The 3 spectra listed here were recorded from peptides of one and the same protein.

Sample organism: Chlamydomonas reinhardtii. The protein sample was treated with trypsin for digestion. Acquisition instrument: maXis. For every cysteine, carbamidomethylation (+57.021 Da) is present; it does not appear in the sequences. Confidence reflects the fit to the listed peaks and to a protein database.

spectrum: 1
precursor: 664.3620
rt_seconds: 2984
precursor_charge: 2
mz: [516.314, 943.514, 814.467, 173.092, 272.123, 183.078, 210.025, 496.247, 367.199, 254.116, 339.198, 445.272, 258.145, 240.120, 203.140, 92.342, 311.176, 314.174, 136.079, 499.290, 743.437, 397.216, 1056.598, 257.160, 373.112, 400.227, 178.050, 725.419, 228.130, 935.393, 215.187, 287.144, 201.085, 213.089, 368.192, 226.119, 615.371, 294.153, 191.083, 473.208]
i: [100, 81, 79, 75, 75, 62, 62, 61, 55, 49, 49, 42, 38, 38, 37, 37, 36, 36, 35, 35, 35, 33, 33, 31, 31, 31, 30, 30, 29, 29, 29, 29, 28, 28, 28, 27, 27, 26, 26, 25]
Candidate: EAALEAQVAGLQK
Estimated probability: 99%
Assignments: 516.31 [y_5], 943.51 [y_9], 814.47 [y_8], 173.09 [a_2], 272.12 [b_3], 183.08 [b_2-H2O], 496.25 [b_5-H2O], 367.20 [b_4-H2O], 254.12 [b_3-H2O], 445.27 [y_4], 258.15 [y_2-NH3], 499.29 [y_5-NH3], 743.44 [y_7], 1056.60 [y_10], 257.16 [y_2-H2O], 201.09 [b_2], 615.37 [y_6]

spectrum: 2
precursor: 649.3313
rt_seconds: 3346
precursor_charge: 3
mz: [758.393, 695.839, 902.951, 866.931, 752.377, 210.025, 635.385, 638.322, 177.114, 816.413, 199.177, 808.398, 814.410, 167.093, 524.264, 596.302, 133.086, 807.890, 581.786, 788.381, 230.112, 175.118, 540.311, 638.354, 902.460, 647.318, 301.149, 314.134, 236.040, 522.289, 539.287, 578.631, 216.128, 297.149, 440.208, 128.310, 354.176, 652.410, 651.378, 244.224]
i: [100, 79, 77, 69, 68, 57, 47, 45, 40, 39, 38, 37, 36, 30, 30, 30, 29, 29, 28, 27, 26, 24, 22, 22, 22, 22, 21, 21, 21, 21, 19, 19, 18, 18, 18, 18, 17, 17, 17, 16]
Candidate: AAATQIDLDELQSQMRR
Estimated probability: 99%
Assignments: 695.84 [y_11²⁺], 866.93 [y_14²⁺], 752.38 [y_12²⁺], 638.32 [y_10²⁺], 816.41 [y_13²⁺], 808.40 [y_13-NH3²⁺ iso1], 524.26 [y_8²⁺], 807.89 [y_13-NH3²⁺], 581.79 [y_9²⁺], 788.38 [y_6-NH3], 175.12 [y_1], 902.46 [y_15²⁺], 301.15 [int(ATQ)], 539.29 [b_6-NH3], 297.15 [b_4-H2O]

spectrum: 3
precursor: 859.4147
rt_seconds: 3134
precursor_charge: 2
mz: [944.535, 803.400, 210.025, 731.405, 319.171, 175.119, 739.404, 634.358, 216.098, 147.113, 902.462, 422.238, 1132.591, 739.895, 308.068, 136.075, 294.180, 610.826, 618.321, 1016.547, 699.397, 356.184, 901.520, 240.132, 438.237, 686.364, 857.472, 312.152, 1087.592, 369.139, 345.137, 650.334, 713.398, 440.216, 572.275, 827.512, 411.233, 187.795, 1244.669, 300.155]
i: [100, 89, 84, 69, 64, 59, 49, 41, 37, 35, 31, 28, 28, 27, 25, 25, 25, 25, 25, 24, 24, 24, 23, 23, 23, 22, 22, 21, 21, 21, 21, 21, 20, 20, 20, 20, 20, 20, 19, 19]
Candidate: SQEESAALVGQLADSGR
Estimated probability: 99%
Assignments: 803.40 [y_8], 319.17 [y_3], 175.12 [y_1], 216.10 [b_2], 902.46 [y_9], 618.32 [y_6], 345.14 [b_3], 1244.67 [y_13], 300.16 [int(LAD)]

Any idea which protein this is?
Uncharacterized protein (CHLRE_01g005813v5, A0A2K3E526).

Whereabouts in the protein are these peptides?
SQEESAALVGQLADSGR (168-184), AAATQIDLDELQSQMRR (228-244), EAALEAQVAGLQK (317-329).

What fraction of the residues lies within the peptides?
Covered residues: 47/662 (7%).